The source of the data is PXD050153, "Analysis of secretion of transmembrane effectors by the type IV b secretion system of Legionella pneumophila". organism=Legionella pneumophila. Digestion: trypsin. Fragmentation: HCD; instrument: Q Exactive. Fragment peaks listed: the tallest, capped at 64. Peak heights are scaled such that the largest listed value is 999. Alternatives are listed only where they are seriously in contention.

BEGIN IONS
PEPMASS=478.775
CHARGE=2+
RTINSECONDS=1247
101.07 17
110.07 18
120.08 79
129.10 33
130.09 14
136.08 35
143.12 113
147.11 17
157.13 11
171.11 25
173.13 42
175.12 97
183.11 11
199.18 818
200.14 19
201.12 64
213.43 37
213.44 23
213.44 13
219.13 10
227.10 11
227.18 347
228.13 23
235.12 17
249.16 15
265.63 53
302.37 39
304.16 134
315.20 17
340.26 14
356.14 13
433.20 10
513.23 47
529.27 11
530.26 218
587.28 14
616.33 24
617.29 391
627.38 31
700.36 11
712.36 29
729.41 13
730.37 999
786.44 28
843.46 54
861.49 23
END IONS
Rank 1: LIISPEER - 0.99
Modified residues: none
Share of listed intensity explained: 82%
Backbone bonds with an ion: 7 of 7
Residues the ladder does not order: none
Annotated peaks: {"730.37": "y6", "199.18": "a2", "617.29": "y5", "227.18": "b2", "530.26": "y4", "304.16": "y2", "175.12": "y1", "201.12": "internal-IS", "843.46": "y7", "265.63": "y4^2", "513.23": "y4-NH3", "173.13": "internal-IS-CO", "712.36": "y6-H2O", "340.26": "b3", "356.14": "internal-PEE", "227.10": "internal-PE", "183.11": "internal-IS-H2O", "433.20": "y3"}